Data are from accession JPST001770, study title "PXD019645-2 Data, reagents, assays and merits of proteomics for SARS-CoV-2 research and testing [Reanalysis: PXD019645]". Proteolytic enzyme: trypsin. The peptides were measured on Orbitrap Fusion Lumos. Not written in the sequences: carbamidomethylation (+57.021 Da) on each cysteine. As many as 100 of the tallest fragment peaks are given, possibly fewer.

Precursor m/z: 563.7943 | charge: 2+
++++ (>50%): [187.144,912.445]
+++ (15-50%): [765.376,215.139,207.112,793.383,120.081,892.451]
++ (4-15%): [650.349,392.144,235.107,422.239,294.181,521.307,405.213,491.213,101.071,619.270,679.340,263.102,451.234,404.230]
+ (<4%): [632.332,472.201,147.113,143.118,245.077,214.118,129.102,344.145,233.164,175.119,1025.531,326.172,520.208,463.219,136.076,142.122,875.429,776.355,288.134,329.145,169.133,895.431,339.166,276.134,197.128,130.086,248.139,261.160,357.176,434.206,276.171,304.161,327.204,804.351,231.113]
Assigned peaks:
| m/z | ion |
|---|---|
| 147.11 | y1 |
| 294.18 | y2 |
| 422.24 | y3 |
| 521.31 | y4 |
| 261.16 | y4++ |
| 650.35 | y5 |
| 765.38 | y6 |
| 912.45 | y7 |
| 1025.53 | y8 |
| 215.14 | b2 |
| 129.10 | y1-H2O |
| 130.09 | y1-NH3 |
| 276.17 | y2-H2O |
| 404.23 | y3-H2O |
| 405.21 | y3-NH3 |
| 197.13 | b2-H2O |
| 187.14 | a2 |
| 235.11 | FD-CO internal |
| 245.08 | DE internal |
| 248.14 | QF-CO internal |
| 263.10 | FD internal |
| 276.13 | QF internal |
| 339.17 | EVQ-H2O internal |
| 344.15 | DEV internal |
| 357.18 | EVQ internal |
| 392.14 | FDE internal |
| 472.20 | DEVQ internal |
| 491.21 | FDEV internal |
| 101.07 | imm(Q) |
| 120.08 | imm(F) |
Putative peptide: TLFDEVQFK
Assignment confidence: almost certain
Close rivals: none
Modified residues: none; Calculated mass: 1125.5706 Da; Error: +3.0 ppm; Matched intensity: 76%; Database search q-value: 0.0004; Neutral mass: 1125.574 Da